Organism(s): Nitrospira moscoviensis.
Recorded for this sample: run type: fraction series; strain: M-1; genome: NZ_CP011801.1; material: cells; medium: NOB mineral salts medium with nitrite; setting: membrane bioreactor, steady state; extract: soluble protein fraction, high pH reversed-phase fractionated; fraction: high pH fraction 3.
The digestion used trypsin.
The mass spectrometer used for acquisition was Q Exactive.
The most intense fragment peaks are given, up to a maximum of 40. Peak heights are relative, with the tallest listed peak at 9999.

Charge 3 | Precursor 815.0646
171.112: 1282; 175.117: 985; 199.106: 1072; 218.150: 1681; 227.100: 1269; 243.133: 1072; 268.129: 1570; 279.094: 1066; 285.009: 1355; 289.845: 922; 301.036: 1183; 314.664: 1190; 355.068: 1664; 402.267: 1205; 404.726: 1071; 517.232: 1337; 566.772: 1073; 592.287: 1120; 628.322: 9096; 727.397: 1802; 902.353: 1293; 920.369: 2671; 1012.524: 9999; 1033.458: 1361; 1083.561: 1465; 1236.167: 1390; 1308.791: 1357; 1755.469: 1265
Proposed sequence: QAQEQGYDLVEVAPTSVPPVC[+57.0215]R 90%
Modifications: carbamidomethylation on C21 | Chemical formula: C105H167N29O36S | Calculated monoisotopic mass: 2442.1849 Da | Precursor mass error: -5.3 ppm | Matched intensity: 60% | Bonds covered: 7 of 21 | Protein: Translation initiation factor IF-3 (infC, A0A0K2G714) | Order not fixed by the main ion series: Q1-D8, V10-V12, P14-S16, P18-C21
Assigned peaks:
175.117 → y1
628.322 → y5
314.664 → y5 2+
727.397 → y6
1012.524 → y9
1083.561 → y10
920.369 → b8
1033.458 → b9
902.353 → b8-H2O
171.112 → int. VA
199.106 → int. PT